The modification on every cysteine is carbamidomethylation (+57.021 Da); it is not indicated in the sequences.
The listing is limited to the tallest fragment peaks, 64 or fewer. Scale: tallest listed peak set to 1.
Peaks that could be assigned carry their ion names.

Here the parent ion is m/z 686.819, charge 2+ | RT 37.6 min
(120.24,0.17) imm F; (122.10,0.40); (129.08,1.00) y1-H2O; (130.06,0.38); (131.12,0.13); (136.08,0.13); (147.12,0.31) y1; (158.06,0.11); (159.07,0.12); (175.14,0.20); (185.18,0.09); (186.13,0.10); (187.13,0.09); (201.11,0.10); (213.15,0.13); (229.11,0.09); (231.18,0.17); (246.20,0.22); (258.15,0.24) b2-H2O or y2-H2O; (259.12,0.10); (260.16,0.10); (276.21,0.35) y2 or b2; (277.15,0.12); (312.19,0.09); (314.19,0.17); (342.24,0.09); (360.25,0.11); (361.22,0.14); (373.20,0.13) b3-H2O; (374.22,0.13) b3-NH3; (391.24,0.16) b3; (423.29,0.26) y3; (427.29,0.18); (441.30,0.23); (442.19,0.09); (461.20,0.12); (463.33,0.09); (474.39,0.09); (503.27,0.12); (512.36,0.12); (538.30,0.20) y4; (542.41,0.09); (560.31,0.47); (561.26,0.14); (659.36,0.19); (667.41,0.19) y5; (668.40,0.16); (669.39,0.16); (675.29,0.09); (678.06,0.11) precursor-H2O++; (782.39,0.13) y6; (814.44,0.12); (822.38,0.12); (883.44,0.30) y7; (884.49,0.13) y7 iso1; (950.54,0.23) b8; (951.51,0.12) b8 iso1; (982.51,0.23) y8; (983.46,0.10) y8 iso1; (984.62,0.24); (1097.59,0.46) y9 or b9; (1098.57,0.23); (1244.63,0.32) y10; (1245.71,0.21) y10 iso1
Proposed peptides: {"KFDVTDEDFEK": "near certain"}
Calculated monoisotopic mass: 1371.6194 Da
Explained intensity: 46%
Bond coverage: 8 of 10
Protein: Fatty acyl CoA synthetase, putative (Tb10.70.4200, Q38BS1)
Taxon: Trypanosoma brucei

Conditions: The sample was taken from Trypanosoma brucei. Sample details: strain: procyclic form 29-13; material: mitochondrial extract; extract: streptavidin pulldown of biotinylated proteins; genotype: RESC8-TurboID, RESC14 RNAi. Digestion: trypsin. Spectra were recorded on Orbitrap Fusion Lumos using HCD fragmentation. MS2 resolution: low (0.5 m/z tolerance).